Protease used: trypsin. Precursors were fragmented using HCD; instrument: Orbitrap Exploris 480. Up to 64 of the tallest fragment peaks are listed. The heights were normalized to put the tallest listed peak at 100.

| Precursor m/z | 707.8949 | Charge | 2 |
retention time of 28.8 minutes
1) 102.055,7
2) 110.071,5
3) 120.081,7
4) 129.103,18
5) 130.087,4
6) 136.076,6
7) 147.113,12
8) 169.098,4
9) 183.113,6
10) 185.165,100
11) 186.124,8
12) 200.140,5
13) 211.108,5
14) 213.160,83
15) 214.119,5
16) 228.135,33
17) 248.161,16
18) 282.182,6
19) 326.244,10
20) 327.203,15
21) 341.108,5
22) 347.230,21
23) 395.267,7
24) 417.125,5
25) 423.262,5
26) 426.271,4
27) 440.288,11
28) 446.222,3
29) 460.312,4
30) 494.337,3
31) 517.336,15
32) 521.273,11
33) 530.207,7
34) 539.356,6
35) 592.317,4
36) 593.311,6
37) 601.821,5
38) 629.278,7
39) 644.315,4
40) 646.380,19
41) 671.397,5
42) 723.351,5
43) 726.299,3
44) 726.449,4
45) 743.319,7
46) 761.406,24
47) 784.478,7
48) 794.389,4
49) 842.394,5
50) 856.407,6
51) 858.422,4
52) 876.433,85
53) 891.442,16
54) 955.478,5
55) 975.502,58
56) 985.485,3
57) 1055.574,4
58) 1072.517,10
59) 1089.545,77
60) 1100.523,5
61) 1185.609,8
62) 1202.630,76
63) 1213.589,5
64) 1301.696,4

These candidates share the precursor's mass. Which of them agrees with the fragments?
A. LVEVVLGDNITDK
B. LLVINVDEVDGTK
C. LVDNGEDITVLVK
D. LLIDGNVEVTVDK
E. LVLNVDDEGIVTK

Option: E; peptide: LVLNVDDEGIVTK. Counting the matched b and y ions gives 5 for A, 5 for B, 7 for C, 2 for D and 18 for E.

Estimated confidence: 99%
Annotated peaks: 102.055 is E immonium | 129.103 is y1-H2O | 130.087 is y1-NH3 | 147.113 is y1 | 185.165 is a2 | 186.124 is internal NV-CO | 200.140 is internal LN-CO | 213.160 is b2 | 214.119 is internal NV | 228.135 is internal LN | 248.161 is y2 | 326.244 is b3 | 327.203 is internal VLN | 347.230 is y3 | 417.125 is internal DDEG | 423.262 is b4-NH3 | 426.271 is internal VLNV | 440.288 is b4 | 460.312 is y4 | 517.336 is y5 | 539.356 is b5 | 593.311 is y11-NH3++ | 601.821 is y11++ | 646.380 is y6 | 761.406 is y7 | 858.422 is y8-H2O | 876.433 is y8 | 955.478 is b9 | 975.502 is y9 | 1072.517 is y10-NH3 | 1089.545 is y10 | 1185.609 is y11-NH3 | 1202.630 is y11 | 1301.696 is y12